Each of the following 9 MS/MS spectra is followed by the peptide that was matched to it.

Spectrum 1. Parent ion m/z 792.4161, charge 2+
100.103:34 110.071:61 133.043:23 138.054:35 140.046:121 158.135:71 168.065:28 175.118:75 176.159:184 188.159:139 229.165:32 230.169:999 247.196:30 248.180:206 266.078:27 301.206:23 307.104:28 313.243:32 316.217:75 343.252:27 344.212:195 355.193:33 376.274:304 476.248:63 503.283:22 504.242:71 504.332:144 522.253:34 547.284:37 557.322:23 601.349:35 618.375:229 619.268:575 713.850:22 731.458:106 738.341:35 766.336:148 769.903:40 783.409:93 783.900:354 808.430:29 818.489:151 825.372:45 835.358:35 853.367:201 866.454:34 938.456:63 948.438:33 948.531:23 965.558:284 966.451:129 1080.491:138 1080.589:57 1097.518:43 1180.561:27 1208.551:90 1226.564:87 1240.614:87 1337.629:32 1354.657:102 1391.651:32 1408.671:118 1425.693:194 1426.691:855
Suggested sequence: [TMT6plex]-NC[Carbamidomethyl]DFSLNQK[TMT6plex] - high
Share of listed intensity explained: 62%
Bonds covered: 8 of 8
Protein: C-CAP/cofactor C-like domain-containing protein (NEMVEDRAFT_v1g242688, A7S3Z2)
Species: Nematostella vectensis
Ions assigned:
100.103 34 ?
110.071 61 ?
133.043 23 imm(C(cam))
138.054 35 ?
140.046 121 ?
158.135 71 ?
168.065 28 ?
175.118 75 ?
176.159 184 ?
188.159 139 ?
229.165 32 ?
230.169 999 intact tag
247.196 30 ?
248.180 206 ?
266.078 27 ?
301.206 23 ?
307.104 28 ?
313.243 32 ?
316.217 75 a1
343.252 27 ?
344.212 195 b1
355.193 33 ?
376.274 304 y1
476.248 63 a2
503.283 22 ?
504.242 71 b2
504.332 144 y2
522.253 34 ?
547.284 37 ?
557.322 23 ?
601.349 35 y3-NH3
618.375 229 y3
619.268 575 b3
713.850 22 ?
731.458 106 y4
738.341 35 a4
766.336 148 b4
769.903 40 ?
783.409 93 prec-H2O^2
783.900 354 prec-NH3^2
808.430 29 ?
818.489 151 y5
825.372 45 a5
835.358 35 b5-H2O
853.367 201 b5
866.454 34 ?
938.456 63 a6
948.438 33 b6-H2O
948.531 23 y6-NH3
965.558 284 y6
966.451 129 b6
1080.491 138 b7
1080.589 57 y7
1097.518 43 ?
1180.561 27 a8
1208.551 90 b8
1226.564 87 ?
1240.614 87 y8
1337.629 32 ?
1354.657 102 ?
1391.651 32 ?
1408.671 118 ?
1425.693 194 ?
1426.691 855 ?

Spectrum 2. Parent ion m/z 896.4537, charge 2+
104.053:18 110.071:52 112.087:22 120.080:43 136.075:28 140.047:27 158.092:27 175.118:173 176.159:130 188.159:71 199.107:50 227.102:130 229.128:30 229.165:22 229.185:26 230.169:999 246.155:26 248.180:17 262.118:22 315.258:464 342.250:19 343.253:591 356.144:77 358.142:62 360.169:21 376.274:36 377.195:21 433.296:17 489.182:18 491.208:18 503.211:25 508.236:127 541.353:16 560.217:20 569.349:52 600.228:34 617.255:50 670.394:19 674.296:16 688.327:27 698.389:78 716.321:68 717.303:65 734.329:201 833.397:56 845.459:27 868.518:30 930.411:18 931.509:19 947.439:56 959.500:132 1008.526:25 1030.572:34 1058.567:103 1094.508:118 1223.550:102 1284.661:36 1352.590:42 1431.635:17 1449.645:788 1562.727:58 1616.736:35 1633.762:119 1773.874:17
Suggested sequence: [TMT6plex]-LPEEFNVPEMMAR - high
Share of listed intensity explained: 86%
Bonds covered: 11 of 12
Protein: AAA+ ATPase domain-containing protein (NEMVEDRAFT_v1g159788, A7RKK0)
Species: Nematostella vectensis
Ions assigned:
104.053 18 imm(M)
110.071 52 ?
112.087 22 imm(R-NH3)
120.080 43 imm(F)
136.075 28 ?
140.047 27 ?
158.092 27 y1-NH3
175.118 173 y1
176.159 130 ?
188.159 71 ?
199.107 50 internal-PE-CO
227.102 130 internal-PE
229.128 30 y2-NH3
229.165 22 ?
229.185 26 ?
230.169 999 intact tag
246.155 26 y2
248.180 17 ?
262.118 22 internal-FN
315.258 464 a1
342.250 19 ?
343.253 591 b1
356.144 77 internal-PEE
358.142 62 internal-PEM
360.169 21 y3-NH3
376.274 36 ?
377.195 21 y3
433.296 17 ?
489.182 18 internal-PEMM
491.208 18 y4-NH3
503.211 25 internal-PEEF
508.236 127 y4
541.353 16 a3
560.217 20 internal-PEMMA
569.349 52 b3
600.228 34 ?
617.255 50 internal-PEEFN
670.394 19 a4
674.296 16 ?
688.327 27 ?
698.389 78 b4
716.321 68 y6-H2O
717.303 65 y6-NH3
734.329 201 y6
833.397 56 y7
845.459 27 b5
868.518 30 ?
930.411 18 y8-NH3
931.509 19 a6
947.439 56 y8
959.500 132 b6
1008.526 25 ?
1030.572 34 a7
1058.567 103 b7
1094.508 118 y9
1223.550 102 y10
1284.661 36 b9
1352.590 42 y11
1431.635 17 y12-H2O
1449.645 788 y12
1562.727 58 ?
1616.736 35 ?
1633.762 119 ?
1773.874 17 ?

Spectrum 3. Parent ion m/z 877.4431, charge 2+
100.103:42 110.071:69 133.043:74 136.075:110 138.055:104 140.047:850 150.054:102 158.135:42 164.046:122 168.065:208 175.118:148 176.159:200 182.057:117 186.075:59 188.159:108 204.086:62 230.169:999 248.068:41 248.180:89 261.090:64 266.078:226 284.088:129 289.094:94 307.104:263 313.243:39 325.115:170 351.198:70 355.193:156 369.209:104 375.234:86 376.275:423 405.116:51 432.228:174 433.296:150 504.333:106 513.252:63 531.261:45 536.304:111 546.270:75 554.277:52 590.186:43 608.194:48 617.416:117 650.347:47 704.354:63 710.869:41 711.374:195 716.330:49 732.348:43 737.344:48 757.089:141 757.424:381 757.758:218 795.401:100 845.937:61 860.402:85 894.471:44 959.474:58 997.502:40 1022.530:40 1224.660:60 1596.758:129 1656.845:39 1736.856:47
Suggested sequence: [TMT6plex]-SDNWQVC[Carbamidomethyl]VC[Carbamidomethyl]K[TMT6plex] - fairly high
Share of listed intensity explained: 27%
Bonds covered: 7 of 9
Protein: Uncharacterized protein (NEMVEDRAFT_v1g247082, A7SSA0)
Species: Nematostella vectensis
Ions assigned:
100.103 42 ?
110.071 69 ?
133.043 74 imm(C(cam))
136.075 110 ?
138.055 104 ?
140.047 850 ?
150.054 102 ?
158.135 42 ?
164.046 122 ?
168.065 208 ?
175.118 148 ?
176.159 200 ?
182.057 117 ?
186.075 59 ?
188.159 108 ?
204.086 62 ?
230.169 999 intact tag
248.068 41 ?
248.180 89 ?
261.090 64 ?
266.078 226 ?
284.088 129 ?
289.094 94 ?
307.104 263 ?
313.243 39 ?
325.115 170 ?
351.198 70 ?
355.193 156 ?
369.209 104 ?
375.234 86 ?
376.275 423 y1
405.116 51 ?
432.228 174 b2
433.296 150 ?
504.333 106 ?
513.252 63 ?
531.261 45 ?
536.304 111 y2
546.270 75 b3
554.277 52 ?
590.186 43 ?
608.194 48 ?
617.416 117 ?
650.347 47 ?
704.354 63 a4
710.869 41 ?
711.374 195 ?
716.330 49 ?
732.348 43 b4
737.344 48 ?
757.089 141 ?
757.424 381 ?
757.758 218 ?
795.401 100 y4
845.937 61 ?
860.402 85 b5
894.471 44 y5
959.474 58 b6
997.502 40 ?
1022.530 40 y6
1224.660 60 ?
1596.758 129 ?
1656.845 39 ?
1736.856 47 ?

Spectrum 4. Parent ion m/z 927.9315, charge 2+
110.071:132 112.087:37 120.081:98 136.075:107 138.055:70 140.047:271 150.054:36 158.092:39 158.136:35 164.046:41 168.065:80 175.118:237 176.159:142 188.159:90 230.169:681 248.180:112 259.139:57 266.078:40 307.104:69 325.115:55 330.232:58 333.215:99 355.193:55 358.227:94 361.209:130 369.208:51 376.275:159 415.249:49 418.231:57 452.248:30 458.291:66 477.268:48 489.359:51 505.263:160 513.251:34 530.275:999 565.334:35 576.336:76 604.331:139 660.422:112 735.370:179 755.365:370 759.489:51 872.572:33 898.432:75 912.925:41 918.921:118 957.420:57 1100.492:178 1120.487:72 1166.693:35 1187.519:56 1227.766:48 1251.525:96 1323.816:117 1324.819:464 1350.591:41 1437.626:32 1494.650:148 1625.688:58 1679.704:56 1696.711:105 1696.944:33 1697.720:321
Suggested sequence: [TMT6plex]-MGSVMYSDSFSSATR - high
Share of listed intensity explained: 44%
Bonds covered: 9 of 14
Protein: Glutathione transferase (NEMVEDRAFT_v1g198281, A7RK47)
Species: Nematostella vectensis
Ions assigned:
110.071 132 ?
112.087 37 imm(R-NH3)
120.081 98 imm(F)
136.075 107 imm(Y)
138.055 70 ?
140.047 271 ?
150.054 36 ?
158.092 39 y1-NH3
158.136 35 ?
164.046 41 ?
168.065 80 ?
175.118 237 y1
176.159 142 ?
188.159 90 ?
230.169 681 intact tag
248.180 112 ?
259.139 57 y2-NH3
266.078 40 ?
307.104 69 ?
325.115 55 ?
330.232 58 ?
333.215 99 a1
355.193 55 ?
358.227 94 ?
361.209 130 b1
369.208 51 ?
376.275 159 ?
415.249 49 ?
418.231 57 b2
452.248 30 ?
458.291 66 ?
477.268 48 a3
489.359 51 ?
505.263 160 b3
513.251 34 ?
530.275 999 ?
565.334 35 ?
576.336 76 a4
604.331 139 b4
660.422 112 ?
735.370 179 b5
755.365 370 y7
759.489 51 ?
872.572 33 ?
898.432 75 b6
912.925 41 ?
918.921 118 prec-H2O^2
957.420 57 y9
1100.492 178 b8
1120.487 72 y10
1166.693 35 ?
1187.519 56 b9
1227.766 48 ?
1251.525 96 y11
1323.816 117 ?
1324.819 464 ?
1350.591 41 y12
1437.626 32 y13
1494.650 148 y14
1625.688 58 ?
1679.704 56 ?
1696.711 105 ?
1696.944 33 ?
1697.720 321 ?

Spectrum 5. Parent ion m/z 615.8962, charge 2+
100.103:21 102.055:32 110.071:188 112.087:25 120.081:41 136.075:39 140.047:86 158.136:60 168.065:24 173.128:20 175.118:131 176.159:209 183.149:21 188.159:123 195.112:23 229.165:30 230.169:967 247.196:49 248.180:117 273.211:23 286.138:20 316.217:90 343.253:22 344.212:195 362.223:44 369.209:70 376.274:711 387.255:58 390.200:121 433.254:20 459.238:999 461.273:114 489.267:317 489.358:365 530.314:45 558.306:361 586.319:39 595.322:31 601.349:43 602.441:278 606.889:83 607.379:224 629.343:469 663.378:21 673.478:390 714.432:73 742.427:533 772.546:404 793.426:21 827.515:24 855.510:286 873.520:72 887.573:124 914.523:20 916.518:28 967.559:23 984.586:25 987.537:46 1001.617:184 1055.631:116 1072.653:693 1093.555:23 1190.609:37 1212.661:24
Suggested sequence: [TMT6plex]-NDVALLK[TMT6plex] - high
Share of listed intensity explained: 66%
Bonds covered: 6 of 6
Protein: Peptidase S1 domain-containing protein (NEMVEDRAFT_v1g2158, A7SZF8)
Species: Nematostella vectensis
Ions assigned:
100.103 21 ?
102.055 32 ?
110.071 188 ?
112.087 25 ?
120.081 41 ?
136.075 39 ?
140.047 86 ?
158.136 60 ?
168.065 24 ?
173.128 20 ?
175.118 131 ?
176.159 209 ?
183.149 21 ?
188.159 123 ?
195.112 23 ?
229.165 30 ?
230.169 967 intact tag
247.196 49 ?
248.180 117 ?
273.211 23 ?
286.138 20 internal-DVA
316.217 90 a1
343.253 22 ?
344.212 195 b1
362.223 44 ?
369.209 70 ?
376.274 711 y1
387.255 58 ?
390.200 121 ?
433.254 20 ?
459.238 999 b2
461.273 114 ?
489.267 317 ?
489.358 365 y2
530.314 45 a3
558.306 361 b3
586.319 39 ?
595.322 31 ?
601.349 43 a4
602.441 278 y3
606.889 83 prec-H2O^2
607.379 224 prec-NH3^2
629.343 469 b4
663.378 21 ?
673.478 390 y4
714.432 73 a5
742.427 533 b5
772.546 404 y5
793.426 21 ?
827.515 24 a6
855.510 286 b6
873.520 72 ?
887.573 124 y6
914.523 20 ?
916.518 28 ?
967.559 23 ?
984.586 25 ?
987.537 46 ?
1001.617 184 ?
1055.631 116 ?
1072.653 693 ?
1093.555 23 ?
1190.609 37 ?
1212.661 24 ?

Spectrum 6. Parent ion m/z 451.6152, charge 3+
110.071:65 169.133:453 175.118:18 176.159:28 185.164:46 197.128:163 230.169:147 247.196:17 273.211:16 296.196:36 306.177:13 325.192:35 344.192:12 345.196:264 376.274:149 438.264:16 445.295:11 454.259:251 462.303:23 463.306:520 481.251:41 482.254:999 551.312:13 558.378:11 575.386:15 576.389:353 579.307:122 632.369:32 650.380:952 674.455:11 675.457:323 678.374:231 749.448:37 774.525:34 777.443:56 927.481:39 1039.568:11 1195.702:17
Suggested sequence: [TMT6plex]-DHPVVISK[TMT6plex] - high
Share of listed intensity explained: 93%
Bonds covered: 7 of 7
Protein: Multifunctional protein CAD (NEMVEDRAFT_v1g189113, A7SF31)
Species: Nematostella vectensis
Ions assigned:
110.071 65 imm(H)
169.133 453 internal-PV-CO
175.118 18 ?
176.159 28 ?
185.164 46 ?
197.128 163 internal-PV
230.169 147 intact tag
247.196 17 ?
273.211 16 ?
296.196 36 internal-PVV
306.177 13 ?
325.192 35 ?
344.192 12 ?
345.196 264 b1
376.274 149 y1
438.264 16 ?
445.295 11 y2-H2O
454.259 251 a2
462.303 23 ?
463.306 520 y2
481.251 41 ?
482.254 999 b2
551.312 13 a3
558.378 11 y3-H2O
575.386 15 ?
576.389 353 y3
579.307 122 b3
632.369 32 ?
650.380 952 a4
674.455 11 ?
675.457 323 y4
678.374 231 b4
749.448 37 a5
774.525 34 y5
777.443 56 b5
927.481 39 ?
1039.568 11 ?
1195.702 17 ?

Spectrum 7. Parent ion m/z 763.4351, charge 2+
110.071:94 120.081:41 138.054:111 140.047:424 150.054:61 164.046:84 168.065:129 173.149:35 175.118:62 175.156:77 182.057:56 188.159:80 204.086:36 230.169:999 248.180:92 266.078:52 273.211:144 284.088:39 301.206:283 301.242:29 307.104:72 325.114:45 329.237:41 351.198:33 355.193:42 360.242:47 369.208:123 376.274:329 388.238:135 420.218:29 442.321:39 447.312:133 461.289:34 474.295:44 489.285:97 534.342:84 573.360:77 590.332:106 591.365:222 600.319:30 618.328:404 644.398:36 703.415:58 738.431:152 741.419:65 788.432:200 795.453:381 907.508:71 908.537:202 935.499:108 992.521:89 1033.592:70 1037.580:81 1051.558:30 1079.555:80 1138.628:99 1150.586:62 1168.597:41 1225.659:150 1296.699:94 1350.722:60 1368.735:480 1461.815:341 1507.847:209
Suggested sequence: [TMT6plex]-ASTELGFGSAK[TMT6plex] - high
Share of listed intensity explained: 58%
Bonds covered: 10 of 10
Protein: SCP domain-containing protein (NEMVEDRAFT_v1g55558, A7SL01)
Species: Nematostella vectensis
Ions assigned:
110.071 94 ?
120.081 41 imm(F)
138.054 111 ?
140.047 424 ?
150.054 61 ?
164.046 84 ?
168.065 129 ?
173.149 35 ?
175.118 62 ?
175.156 77 ?
182.057 56 ?
188.159 80 ?
204.086 36 ?
230.169 999 intact tag
248.180 92 ?
266.078 52 ?
273.211 144 a1
284.088 39 ?
301.206 283 b1
301.242 29 ?
307.104 72 ?
325.114 45 ?
329.237 41 ?
351.198 33 ?
355.193 42 ?
360.242 47 a2
369.208 123 ?
376.274 329 y1
388.238 135 b2
420.218 29 ?
442.321 39 ?
447.312 133 y2
461.289 34 a3
474.295 44 ?
489.285 97 b3
534.342 84 y3
573.360 77 ?
590.332 106 a4
591.365 222 y4
600.319 30 b4-H2O
618.328 404 b4
644.398 36 ?
703.415 58 ?
738.431 152 y5
741.419 65 ?
788.432 200 b6
795.453 381 y6
907.508 71 a7
908.537 202 y7
935.499 108 b7
992.521 89 b8
1033.592 70 ?
1037.580 81 y8
1051.558 30 a9
1079.555 80 b9
1138.628 99 y9
1150.586 62 b10
1168.597 41 ?
1225.659 150 y10
1296.699 94 ?
1350.722 60 ?
1368.735 480 ?
1461.815 341 ?
1507.847 209 ?

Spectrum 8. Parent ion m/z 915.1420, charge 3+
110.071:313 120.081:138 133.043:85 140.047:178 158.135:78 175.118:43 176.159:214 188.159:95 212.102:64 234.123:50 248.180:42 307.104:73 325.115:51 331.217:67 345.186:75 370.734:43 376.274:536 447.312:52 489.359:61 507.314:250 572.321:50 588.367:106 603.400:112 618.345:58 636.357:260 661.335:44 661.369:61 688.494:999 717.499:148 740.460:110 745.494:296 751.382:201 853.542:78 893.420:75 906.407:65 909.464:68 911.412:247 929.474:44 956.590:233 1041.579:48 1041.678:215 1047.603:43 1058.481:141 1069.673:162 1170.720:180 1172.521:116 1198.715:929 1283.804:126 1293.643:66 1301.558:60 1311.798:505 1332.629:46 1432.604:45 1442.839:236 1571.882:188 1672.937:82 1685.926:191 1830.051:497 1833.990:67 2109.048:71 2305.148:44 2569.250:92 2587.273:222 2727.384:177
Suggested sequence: [TMT6plex]-TGK[TMT6plex]PNIELMENFC[Carbamidomethyl]DEMK[TMT6plex] - high
Share of listed intensity explained: 56%
Bonds covered: 14 of 16
Protein: Protein NDRG3 (NEMVEDRAFT_v1g247562, A7SUY2)
Species: Nematostella vectensis
Ions assigned:
110.071 313 ?
120.081 138 imm(F)
133.043 85 imm(C(cam))
140.047 178 ?
158.135 78 ?
175.118 43 ?
176.159 214 ?
188.159 95 ?
212.102 64 internal-PN
234.123 50 ?
248.180 42 ?
307.104 73 ?
325.115 51 ?
331.217 67 b1
345.186 75 ?
370.734 43 ?
376.274 536 y1
447.312 52 ?
489.359 61 ?
507.314 250 y2
572.321 50 ?
588.367 106 ?
603.400 112 ?
618.345 58 y3-H2O
636.357 260 y3
661.335 44 ?
661.369 61 ?
688.494 999 ?
717.499 148 a3
740.460 110 ?
745.494 296 b3
751.382 201 y4
853.542 78 ?
893.420 75 ?
906.407 65 ?
909.464 68 prec-NH3^3
911.412 247 y5
929.474 44 ?
956.590 233 b5
1041.579 48 ?
1041.678 215 a6
1047.603 43 ?
1058.481 141 y6
1069.673 162 b6
1170.720 180 a7
1172.521 116 y7
1198.715 929 b7
1283.804 126 a8
1293.643 66 ?
1301.558 60 y8
1311.798 505 b8
1332.629 46 ?
1432.604 45 y9
1442.839 236 b9
1571.882 188 b10
1672.937 82 ?
1685.926 191 b11
1830.051 497 ?
1833.990 67 ?
2109.048 71 ?
2305.148 44 ?
2569.250 92 ?
2587.273 222 ?
2727.384 177 ?

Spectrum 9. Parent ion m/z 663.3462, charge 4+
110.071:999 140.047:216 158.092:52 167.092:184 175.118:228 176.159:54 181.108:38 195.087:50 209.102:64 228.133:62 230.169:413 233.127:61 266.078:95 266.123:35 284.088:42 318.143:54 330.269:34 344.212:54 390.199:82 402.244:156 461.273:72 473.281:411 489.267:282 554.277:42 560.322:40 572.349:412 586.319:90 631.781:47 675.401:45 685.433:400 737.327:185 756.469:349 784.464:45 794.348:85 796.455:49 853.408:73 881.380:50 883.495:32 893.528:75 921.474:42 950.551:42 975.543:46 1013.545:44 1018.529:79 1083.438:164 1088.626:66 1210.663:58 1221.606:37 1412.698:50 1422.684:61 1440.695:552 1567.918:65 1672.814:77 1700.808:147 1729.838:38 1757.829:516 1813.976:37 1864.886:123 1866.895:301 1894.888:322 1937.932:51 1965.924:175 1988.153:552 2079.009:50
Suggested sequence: [TMT6plex]-NYDDGSSDK[TMT6plex]PYGHALVAGVAR - high
Share of listed intensity explained: 79%
Bonds covered: 14 of 20
Protein: 60S ribosomal protein L27 (NEMVEDRAFT_v1g234712, A7S072)
Species: Nematostella vectensis
Ions assigned:
110.071 999 imm(H)
140.047 216 ?
158.092 52 y1-NH3
167.092 184 internal-GH-CO
175.118 228 y1
176.159 54 ?
181.108 38 internal-HA-CO
195.087 50 internal-GH
209.102 64 internal-HA
228.133 62 internal-VAG
230.169 413 intact tag
233.127 61 ?
266.078 95 ?
266.123 35 internal-GHA
284.088 42 ?
318.143 54 internal-PYG
330.269 34 ?
344.212 54 b1
390.199 82 ?
402.244 156 y4
461.273 72 ?
473.281 411 y5
489.267 282 b2-H2O
554.277 42 ?
560.322 40 internal-SDK[TMT6plex]
572.349 412 y6
586.319 90 ?
631.781 47 ?
675.401 45 internal-K[TMT6plex]PYG
685.433 400 y7
737.327 185 b4
756.469 349 y8
784.464 45 y13^2
794.348 85 b5
796.455 49 ?
853.408 73 ?
881.380 50 b6
883.495 32 ?
893.528 75 y9
921.474 42 ?
950.551 42 y10
975.543 46 ?
1013.545 44 ?
1018.529 79 ?
1083.438 164 b8
1088.626 66 ?
1210.663 58 y12
1221.606 37 ?
1412.698 50 a9
1422.684 61 b9-H2O
1440.695 552 b9
1567.918 65 y13
1672.814 77 a11
1700.808 147 b11
1729.838 38 a12
1757.829 516 b12
1813.976 37 ?
1864.886 123 ?
1866.895 301 a13
1894.888 322 b13
1937.932 51 a14
1965.924 175 b14
1988.153 552 ?
2079.009 50 b15

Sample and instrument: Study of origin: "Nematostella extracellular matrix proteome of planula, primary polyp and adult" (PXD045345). The biological source of the sample is Nematostella vectensis. The protease used was trypsin. Tandem mass spectra were obtained on Q Exactive.